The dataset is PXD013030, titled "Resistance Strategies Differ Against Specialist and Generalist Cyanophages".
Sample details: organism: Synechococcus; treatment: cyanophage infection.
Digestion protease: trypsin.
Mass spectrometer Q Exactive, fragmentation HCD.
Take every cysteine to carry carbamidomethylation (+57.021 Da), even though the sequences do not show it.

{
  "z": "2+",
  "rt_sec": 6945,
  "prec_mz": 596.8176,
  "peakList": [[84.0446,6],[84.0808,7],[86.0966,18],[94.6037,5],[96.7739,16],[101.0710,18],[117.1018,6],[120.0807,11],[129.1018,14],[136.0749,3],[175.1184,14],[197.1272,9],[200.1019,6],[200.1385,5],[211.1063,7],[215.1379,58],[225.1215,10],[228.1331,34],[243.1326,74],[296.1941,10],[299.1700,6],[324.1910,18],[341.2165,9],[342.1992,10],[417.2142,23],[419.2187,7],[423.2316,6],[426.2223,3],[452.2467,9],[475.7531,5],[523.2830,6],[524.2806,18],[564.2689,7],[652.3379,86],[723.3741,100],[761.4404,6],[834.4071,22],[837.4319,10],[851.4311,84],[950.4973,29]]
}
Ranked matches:
1) ELVQAGATTFR	99%
Calculated monoisotopic mass: 1191.6248 Da | Error: -3.5 ppm | Explained intensity: 87% | Backbone bonds with an ion: 7 of 10 | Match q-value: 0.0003 | Precursor neutral mass: 1191.621 Da | Order not fixed by the main ion series: E1-L2, G6-A7, T9-F10
Labelled peaks:
immonium E-H2O 84.0446
immonium L/I 86.0966
immonium Q 101.0710
immonium F 120.0807
y1 175.1184
internal QA 200.1019
internal VQ-CO 200.1385
a2 215.1379
b2-H2O 225.1215
internal VQ 228.1331
b2 243.1326
internal VQA 299.1700
b3-H2O 324.1910
internal LVQ 341.2165
b3 342.1992
y8-H2O²⁺ 417.2142
y3 423.2316
y8²⁺ 426.2223
b4-H2O 452.2467
y9²⁺ 475.7531
b5-H2O 523.2830
y4 524.2806
y6 652.3379
y7 723.3741
y8-NH3 834.4071
y8 851.4311
y9 950.4973